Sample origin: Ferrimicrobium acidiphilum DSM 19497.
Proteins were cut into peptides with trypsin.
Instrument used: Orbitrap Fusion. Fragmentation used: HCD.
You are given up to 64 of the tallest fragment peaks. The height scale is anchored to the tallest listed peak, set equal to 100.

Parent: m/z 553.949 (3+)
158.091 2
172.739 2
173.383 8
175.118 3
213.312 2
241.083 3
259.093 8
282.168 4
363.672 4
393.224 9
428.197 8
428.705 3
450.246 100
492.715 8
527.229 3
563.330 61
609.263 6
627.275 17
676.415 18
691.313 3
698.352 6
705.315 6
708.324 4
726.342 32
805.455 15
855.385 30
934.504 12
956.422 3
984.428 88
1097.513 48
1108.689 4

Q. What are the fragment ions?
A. y4 at 450.246, b8 at 984.428, y5 at 563.330, b9 at 1097.513, b6 at 726.342, b7 at 855.385, y6 at 676.415, b5 at 627.275, y7 at 805.455, y8 at 934.504, y3 at 393.224, int EE at 259.093, b8(2+) at 492.715, b7(2+) at 428.197, b5-H2O at 609.263, a6 at 698.352, y5(2+) at 282.168, b6-H2O at 708.324, b6(2+) at 363.672, y1 at 175.118, int EE-H2O at 241.083, y1-NH3 at 158.091

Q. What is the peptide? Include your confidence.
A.
#1 [Gln->pyro-Glu]-QREETVEELLGFAR - 0.99

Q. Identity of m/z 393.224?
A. Assignment for m/z 393.224: y3, i.e. the last 3 residues (FAR), charge 1+.

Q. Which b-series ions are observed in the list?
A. b5, b6, b7, b8 and b9.

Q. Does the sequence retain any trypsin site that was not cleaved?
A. 1 in total, after R2.

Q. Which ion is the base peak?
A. You are looking at y4 at m/z 450.246, which corresponds to the last 4 residues (GFAR), charge 1+.